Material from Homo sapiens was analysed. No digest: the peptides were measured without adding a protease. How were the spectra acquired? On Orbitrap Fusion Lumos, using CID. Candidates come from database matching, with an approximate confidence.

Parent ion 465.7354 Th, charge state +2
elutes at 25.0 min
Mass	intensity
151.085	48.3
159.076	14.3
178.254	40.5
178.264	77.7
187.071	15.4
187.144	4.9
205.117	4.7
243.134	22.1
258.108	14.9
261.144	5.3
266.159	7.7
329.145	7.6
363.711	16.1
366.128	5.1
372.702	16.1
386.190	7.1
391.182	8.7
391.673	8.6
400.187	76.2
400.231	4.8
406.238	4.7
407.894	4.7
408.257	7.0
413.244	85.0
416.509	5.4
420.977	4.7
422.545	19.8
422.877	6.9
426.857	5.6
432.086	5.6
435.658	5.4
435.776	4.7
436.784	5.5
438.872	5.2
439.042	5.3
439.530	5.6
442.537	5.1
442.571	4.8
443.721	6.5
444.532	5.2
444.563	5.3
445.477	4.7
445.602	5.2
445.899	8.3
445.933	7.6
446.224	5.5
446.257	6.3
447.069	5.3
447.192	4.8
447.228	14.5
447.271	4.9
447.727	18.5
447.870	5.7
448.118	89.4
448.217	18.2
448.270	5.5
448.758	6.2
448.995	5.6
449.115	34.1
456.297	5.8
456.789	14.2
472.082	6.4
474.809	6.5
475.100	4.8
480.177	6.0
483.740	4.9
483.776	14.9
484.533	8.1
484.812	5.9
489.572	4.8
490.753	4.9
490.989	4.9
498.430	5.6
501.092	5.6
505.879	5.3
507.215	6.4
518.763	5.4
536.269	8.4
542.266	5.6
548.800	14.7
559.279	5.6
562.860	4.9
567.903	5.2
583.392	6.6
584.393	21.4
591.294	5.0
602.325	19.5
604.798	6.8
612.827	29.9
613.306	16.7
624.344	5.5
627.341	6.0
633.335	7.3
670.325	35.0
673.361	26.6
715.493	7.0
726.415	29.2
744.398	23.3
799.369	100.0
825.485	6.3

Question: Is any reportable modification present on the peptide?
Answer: No modification to report.

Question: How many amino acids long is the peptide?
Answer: The peptide has 9 residues.

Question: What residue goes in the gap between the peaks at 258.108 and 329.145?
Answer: The spacing comes out at 71.037. That corresponds to alanine (A), residue mass 71.037.

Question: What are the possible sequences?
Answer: DAAARNAEL
Est. probability: 99%
Alternative assignments: nothing close

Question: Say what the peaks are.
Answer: 261.144 (y2+), 446.224 (y4+), 602.325 (y5+), 673.361 (y6+), 744.398 (y7+), 372.702 (y7++), 187.071 (b2+), 258.108 (b3+), 329.145 (b4+), 670.325 (b7+), 799.369 (b8+), 400.187 (b8++), 243.134 (y2-H2O+), 391.182 (b8-H2O++), 391.673 (b8-NH3++), 159.076 (a2+)

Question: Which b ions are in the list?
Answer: b2, b3, b4, b7 and b8.